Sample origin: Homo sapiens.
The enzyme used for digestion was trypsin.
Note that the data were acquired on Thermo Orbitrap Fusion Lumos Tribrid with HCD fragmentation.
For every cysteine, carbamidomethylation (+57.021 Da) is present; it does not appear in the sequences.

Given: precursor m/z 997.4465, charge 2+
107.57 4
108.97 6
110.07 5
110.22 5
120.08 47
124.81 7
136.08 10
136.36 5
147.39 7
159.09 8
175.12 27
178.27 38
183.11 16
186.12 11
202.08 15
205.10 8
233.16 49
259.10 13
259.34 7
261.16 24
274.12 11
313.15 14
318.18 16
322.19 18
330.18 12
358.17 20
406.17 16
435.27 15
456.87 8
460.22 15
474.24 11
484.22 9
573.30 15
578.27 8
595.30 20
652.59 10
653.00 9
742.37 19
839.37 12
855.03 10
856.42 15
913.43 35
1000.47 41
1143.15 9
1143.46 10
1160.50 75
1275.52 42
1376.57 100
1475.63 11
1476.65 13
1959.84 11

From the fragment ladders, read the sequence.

Since the precursor at m/z 997.4465 has charge 2+, its neutral mass is 1992.878 Da.

Here is the y series, read from the C-terminus and starting from water plus a proton (19.018):
y1 175.12: +156.10 = R
y2 322.19: +147.07 = F
y3 435.27: +113.08 = L/I
y4 595.30: +160.03 = C(+57.02)
y5 742.37: +147.07 = F
y6 856.42: +114.05 = N
y7 913.43: +57.01 = G
y8 1000.47: +87.04 = S
y9 1160.50: +160.03 = C(+57.02)
y10 1275.52: +115.02 = D
y11 1376.57: +101.05 = T
y12 1475.63: +99.06 = V
Delta mass, final y ion to intact peptide (MH+): 518.26 = an unresolved gap

b ladder from the N-terminus, baseline proton = 1.007:
b2 261.16: +260.15 = possibly F + L/I (order not shown)
b3 318.18: +57.02 = G

Joining the ladders at b 318.18 and y 1475.63: 201.08 = possibly N + S (order not shown)

Result: (260.15 Da)G(201.08 Da)VTDCSGNFCLFR, incomplete where a mass is shown. Mass does not tell L from I, so L stands for either.

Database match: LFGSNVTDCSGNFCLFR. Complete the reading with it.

- LF: calculated 260.152, observed 260.15
- SN: calculated 201.075, observed 201.08
Peptide mass: 1992.882 Da (calculated).

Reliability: confident, 99%
Assignments:
ion	m/z
y1	175.12
y2	322.19
y3	435.27
y4	595.30
y5	742.37
y6	856.42
y7	913.43
y8	1000.47
y9	1160.50
y10	1275.52
y11	1376.57
y12	1475.63
b2	261.16
b3	318.18
y4-17	578.27
y9-17	1143.46
a2	233.16
internal SN	202.08
internal FG	205.10
internal GSN	259.10
internal CL	274.12
internal GSNV	358.17
internal FGSN	406.17
Imm-F	120.08